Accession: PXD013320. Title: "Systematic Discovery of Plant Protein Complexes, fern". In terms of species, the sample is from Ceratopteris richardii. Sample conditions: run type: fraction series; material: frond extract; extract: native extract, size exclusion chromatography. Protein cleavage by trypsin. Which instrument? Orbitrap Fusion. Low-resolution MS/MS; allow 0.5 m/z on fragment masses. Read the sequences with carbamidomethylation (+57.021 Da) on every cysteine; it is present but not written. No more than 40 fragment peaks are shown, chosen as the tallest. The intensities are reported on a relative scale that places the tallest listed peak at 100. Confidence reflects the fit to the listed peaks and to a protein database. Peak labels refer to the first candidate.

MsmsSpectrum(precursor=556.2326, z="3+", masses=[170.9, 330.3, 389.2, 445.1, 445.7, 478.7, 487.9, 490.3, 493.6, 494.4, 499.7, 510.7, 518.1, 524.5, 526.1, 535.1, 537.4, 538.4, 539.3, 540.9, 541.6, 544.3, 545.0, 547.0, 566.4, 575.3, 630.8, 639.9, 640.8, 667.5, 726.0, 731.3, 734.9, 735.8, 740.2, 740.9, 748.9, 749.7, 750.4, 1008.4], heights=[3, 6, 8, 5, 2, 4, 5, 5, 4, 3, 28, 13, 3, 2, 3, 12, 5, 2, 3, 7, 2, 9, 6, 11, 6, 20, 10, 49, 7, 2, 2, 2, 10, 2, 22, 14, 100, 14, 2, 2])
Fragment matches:
y5++ 330.3
y7++ 445.1
y8++ 510.7
y9++ 575.3
y10++ 639.9
y11++ 748.9
y11+++ 499.7
y12+++ 537.4
b3 389.2
b4 518.1
b8 1008.4
y9-H2O++ 566.4
y10-H2O++ 630.8
y11-H2O++ or y11-NH3++ 740.2
Top candidate: GLW[+31.9898]EEMDDTHM[+15.9949]VR [0.90]
Modified residues: dioxidation on W3 and oxidation on M11 | Calculated mass: 1665.6763 Da | Mass error: -0.2 ppm | Share of listed intensity explained: 66% | Bonds covered: 7 of 12 | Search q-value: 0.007 | Stretches of unproven order: T9-R13